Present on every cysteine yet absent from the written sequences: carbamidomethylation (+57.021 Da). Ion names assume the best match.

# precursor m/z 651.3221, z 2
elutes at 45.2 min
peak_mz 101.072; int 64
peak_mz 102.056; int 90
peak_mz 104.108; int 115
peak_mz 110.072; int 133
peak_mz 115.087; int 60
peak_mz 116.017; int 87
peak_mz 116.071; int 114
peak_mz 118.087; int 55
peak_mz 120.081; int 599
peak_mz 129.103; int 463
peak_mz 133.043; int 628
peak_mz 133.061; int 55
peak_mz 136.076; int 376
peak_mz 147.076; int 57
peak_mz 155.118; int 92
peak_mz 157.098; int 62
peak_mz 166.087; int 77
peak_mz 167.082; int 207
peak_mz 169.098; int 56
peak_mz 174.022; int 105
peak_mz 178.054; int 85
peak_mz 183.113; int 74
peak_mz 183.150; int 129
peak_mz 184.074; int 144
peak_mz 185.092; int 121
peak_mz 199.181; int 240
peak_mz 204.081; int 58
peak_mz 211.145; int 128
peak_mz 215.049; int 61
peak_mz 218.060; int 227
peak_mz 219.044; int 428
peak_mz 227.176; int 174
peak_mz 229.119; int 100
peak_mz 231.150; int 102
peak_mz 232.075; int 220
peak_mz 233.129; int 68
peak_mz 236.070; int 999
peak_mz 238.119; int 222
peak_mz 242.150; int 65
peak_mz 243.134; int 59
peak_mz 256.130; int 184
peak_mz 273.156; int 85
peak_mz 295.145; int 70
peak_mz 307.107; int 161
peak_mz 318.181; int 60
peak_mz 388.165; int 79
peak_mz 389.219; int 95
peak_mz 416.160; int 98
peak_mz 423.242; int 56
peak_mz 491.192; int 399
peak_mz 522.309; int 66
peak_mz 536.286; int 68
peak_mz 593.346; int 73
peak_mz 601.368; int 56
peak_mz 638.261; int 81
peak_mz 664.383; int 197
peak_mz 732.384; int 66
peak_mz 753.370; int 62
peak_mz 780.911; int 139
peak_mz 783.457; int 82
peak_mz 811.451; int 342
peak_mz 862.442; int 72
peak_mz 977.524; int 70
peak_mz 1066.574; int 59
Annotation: y(2) +CG (236.070), y(3) +A (307.107), y(5) +PS (491.192), y(6) +F (638.261), b(3) +KFF (423.242), b(4) +V (522.309), b(5) +A (593.346), b(6) +A (664.383), b(7) +F (811.451), b(10) +PSA (1066.574), y(2)-H2O (218.060), b(9)-H2O (977.524), a(7) (783.457), int. PSA-H2O (238.119), int. VAA (242.150), int. PSA (256.130), int. FVA (318.181), int. FVAA (389.219), int. PSAC (416.160), imm. F (120.081), imm. C(cam) (133.043)
Rank 1: KFFVAAFPSACG [99%]
Mods: only the fixed ones | Chemical formula: C62H88N14O15S | Error: +1.7 ppm | Matched intensity: 48% | Order taken from the database: K1-F3, P8-S9, C11-G12

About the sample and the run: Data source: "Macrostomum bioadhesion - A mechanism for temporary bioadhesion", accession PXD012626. Sample species: Macrostomum lignano. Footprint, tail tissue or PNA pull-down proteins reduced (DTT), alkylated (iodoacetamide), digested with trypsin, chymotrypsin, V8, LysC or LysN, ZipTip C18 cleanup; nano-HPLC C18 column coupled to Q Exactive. For digestion, Lys-N was used. Instrument: Q Exactive (fragmentation by HCD).